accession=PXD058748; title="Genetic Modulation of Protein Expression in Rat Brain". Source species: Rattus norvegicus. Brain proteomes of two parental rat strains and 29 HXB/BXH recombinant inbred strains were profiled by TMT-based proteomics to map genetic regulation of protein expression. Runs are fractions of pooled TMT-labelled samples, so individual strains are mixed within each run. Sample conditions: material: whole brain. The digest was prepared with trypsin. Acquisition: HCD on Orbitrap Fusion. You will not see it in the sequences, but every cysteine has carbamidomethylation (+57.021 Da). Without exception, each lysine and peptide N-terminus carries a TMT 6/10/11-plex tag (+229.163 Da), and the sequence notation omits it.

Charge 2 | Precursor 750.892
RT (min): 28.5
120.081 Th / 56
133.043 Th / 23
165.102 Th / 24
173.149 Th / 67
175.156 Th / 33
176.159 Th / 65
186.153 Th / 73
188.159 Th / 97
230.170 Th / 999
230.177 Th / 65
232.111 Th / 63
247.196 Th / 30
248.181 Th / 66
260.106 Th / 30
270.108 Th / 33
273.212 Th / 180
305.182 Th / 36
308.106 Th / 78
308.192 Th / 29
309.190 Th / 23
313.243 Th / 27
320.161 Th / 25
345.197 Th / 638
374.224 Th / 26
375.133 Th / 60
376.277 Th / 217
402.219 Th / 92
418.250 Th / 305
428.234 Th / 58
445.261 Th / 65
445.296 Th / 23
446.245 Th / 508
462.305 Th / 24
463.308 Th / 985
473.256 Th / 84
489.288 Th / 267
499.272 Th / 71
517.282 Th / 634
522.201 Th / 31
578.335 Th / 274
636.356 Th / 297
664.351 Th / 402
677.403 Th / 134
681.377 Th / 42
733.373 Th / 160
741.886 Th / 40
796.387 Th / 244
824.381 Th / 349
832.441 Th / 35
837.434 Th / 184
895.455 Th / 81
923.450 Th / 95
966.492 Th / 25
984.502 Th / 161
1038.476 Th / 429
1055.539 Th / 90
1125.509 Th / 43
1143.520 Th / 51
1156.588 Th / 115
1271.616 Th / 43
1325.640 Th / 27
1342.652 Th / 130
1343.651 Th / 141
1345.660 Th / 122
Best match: DTAFCVDSK
How sure: confident, 99%
Modifications: only the fixed ones
Elemental formula: C59[13C]8H107N13[15N]2O21S
Calculated monoisotopic mass: 1499.7696 Da
Intensity explained: 81%
Bond coverage: 8 of 8
Measured neutral mass: 1499.769 Da
Identified fragments: y1 376.277, y2 463.308, y3 578.335, y4 677.403, y5 837.434, y6 984.502, y7 1055.539, y8 1156.588, b1 345.197, b2 446.245, b3 517.282, b4 664.351, b5 824.381, b6 923.450, b7 1038.476, b8 1125.509, y2-H2O 445.296, y6-H2O 966.492, b2-H2O 428.234, b3-H2O 499.272, a2 418.250, a3 489.288, a4 636.356, a5 796.387, a6 895.455, prec-H2O 2+ 741.886, internal-CV-CO 232.111, internal-CV 260.106, internal-FC 308.106, internal-TAF 320.161, internal-CVD 375.133, internal-FCVD 522.201, imm F 120.081, imm C(cam) 133.043, tag ion 230.170